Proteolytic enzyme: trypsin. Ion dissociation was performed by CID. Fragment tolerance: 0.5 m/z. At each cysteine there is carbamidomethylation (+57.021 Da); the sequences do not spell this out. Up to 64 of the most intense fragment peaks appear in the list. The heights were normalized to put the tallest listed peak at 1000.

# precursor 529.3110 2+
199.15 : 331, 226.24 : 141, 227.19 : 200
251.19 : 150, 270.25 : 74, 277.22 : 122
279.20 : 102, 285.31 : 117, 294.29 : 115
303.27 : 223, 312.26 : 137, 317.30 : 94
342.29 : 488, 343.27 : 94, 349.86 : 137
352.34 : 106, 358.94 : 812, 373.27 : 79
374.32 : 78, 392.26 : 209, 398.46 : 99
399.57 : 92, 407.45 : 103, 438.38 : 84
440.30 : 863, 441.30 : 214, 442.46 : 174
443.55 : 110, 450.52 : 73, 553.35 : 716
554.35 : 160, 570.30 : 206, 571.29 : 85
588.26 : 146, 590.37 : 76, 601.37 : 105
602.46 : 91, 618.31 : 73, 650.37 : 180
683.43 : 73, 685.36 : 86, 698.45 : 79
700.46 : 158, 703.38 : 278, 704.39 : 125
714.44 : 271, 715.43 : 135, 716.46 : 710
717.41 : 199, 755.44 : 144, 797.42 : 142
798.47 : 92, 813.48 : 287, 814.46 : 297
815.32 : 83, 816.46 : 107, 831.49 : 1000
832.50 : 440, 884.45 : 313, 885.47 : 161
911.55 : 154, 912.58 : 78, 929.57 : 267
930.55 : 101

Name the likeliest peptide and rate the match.
LLDYLHRK
Assignment confidence: 99%

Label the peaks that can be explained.
y2+ 303.27 | y3+ 440.30 | y4+ 553.35 | y4++ 277.22 | y5+ 716.46 | y5++ 358.94 | y6+ 831.49 | b2+ 227.19 | b3+ 342.29 | b5+ 618.31 | b6+ 755.44 | b7+ 911.55 | y5-H2O+ 698.45 | y6-H2O+ 813.48 | y6-NH3+ 814.46 | a2+ 199.15 | a5+ 590.37 | y3+ M+1 441.30 | y4+ M+1 554.35 | y5+ M+1 717.41 | y6-NH3+ M+1 815.32 | y6+ M+1 832.50 | b7+ M+1 912.58

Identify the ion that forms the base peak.
Ion y6+ is the peak at m/z 831.49: the last 6 residues (DYLHRK), charge 1+.